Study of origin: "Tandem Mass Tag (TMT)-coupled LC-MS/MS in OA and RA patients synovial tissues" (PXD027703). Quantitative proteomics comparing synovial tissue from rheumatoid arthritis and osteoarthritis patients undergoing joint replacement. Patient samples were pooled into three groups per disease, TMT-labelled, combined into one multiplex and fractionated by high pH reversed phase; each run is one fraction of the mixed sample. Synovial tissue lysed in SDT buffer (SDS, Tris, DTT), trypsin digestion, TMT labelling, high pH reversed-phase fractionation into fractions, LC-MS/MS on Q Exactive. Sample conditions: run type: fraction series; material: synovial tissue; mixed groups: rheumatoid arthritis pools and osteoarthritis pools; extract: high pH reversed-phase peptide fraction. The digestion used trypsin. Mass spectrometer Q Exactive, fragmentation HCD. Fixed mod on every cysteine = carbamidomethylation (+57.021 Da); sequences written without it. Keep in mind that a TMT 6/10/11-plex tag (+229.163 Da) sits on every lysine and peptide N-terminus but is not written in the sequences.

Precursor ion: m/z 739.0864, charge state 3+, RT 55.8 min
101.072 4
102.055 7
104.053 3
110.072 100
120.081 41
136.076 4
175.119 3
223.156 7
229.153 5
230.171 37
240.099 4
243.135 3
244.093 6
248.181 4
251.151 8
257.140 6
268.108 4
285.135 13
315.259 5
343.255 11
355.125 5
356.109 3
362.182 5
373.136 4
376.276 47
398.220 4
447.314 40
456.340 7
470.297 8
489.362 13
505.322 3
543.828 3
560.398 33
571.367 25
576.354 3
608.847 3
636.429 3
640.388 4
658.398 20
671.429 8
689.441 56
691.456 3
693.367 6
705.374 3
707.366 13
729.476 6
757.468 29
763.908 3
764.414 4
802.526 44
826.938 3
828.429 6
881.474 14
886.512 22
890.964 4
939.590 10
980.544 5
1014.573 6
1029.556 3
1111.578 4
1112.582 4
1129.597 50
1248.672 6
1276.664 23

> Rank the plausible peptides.
LLDSVEQDFHLEIAK 99%

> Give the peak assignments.
101.072 imm. Q, 102.055 imm. E, 110.072 imm. H, 120.081 imm. F, 223.156 int(HL-CO), 230.171 intact tag, 243.135 int(LE), 244.093 int(QD), 251.151 int(HL), 257.140 int(FH-CO), 285.135 int(FH), 315.259 a1, 343.255 b1, 355.125 int(EQD-H2O), 373.136 int(EQD), 376.276 y1, 398.220 int(FHL), 447.314 y2, 456.340 b2, 470.297 y6++, 543.828 y7++, 560.398 y3, 571.367 b3, 640.388 b4-H2O, 658.398 b4, 671.429 y4-H2O, 689.441 y4, 707.366 b10++, 729.476 a5, 757.468 b5, 763.908 b11++, 764.414 b11++ isotope, 802.526 y5, 828.429 b12++, 886.512 b6, 939.590 y6, 1014.573 b7, 1111.578 b8-H2O, 1112.582 b8-H2O isotope, 1129.597 b8, 1248.672 a9, 1276.664 b9